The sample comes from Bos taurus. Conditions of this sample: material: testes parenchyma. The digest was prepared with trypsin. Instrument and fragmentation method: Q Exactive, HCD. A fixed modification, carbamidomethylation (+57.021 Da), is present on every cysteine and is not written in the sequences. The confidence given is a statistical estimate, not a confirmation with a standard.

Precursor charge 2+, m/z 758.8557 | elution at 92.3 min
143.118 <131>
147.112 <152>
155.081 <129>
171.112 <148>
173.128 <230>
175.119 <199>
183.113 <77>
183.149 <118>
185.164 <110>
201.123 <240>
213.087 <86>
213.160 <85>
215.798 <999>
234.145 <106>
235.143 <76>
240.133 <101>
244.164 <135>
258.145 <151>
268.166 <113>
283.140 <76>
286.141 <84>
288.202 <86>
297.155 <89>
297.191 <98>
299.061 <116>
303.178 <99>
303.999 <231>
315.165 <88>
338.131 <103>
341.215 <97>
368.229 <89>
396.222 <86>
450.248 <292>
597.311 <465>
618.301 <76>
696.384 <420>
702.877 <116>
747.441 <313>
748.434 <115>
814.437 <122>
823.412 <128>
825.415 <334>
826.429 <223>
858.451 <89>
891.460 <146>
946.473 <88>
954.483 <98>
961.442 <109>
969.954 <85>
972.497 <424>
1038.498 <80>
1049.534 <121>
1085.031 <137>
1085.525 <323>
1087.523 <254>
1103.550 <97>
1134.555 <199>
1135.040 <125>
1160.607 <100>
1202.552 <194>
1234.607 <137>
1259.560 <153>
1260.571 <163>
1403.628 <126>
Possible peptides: {"LGSGN(+0.98)DFEVFFQR": 0.99}
Modified residues: deamidation on N5 | Theoretical neutral mass: 1515.6994 Da | Share of listed intensity explained: 37% | Bond coverage: 12 of 12 | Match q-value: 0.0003 | From protein: glutamate carboxypeptidase II (FOLH1, F1MUP1) | Taxon: Bos taurus
Interpreted peaks: 597.311: y4 | 972.497: y7 | 696.384: y5 | 825.415: y6 | 450.248: y3 | 1087.523: y8 | 175.119: y1 | 1202.552: y9 | 1260.571: y10 iso1 | 1259.560: y10 | 258.145: b3 | 171.112: b2 | 143.118: a2 | 1403.628: y12 | 240.133: b3-H2O | 303.178: y2 | 954.483: y7-H2O | 297.155: b4-H2O | 315.165: b4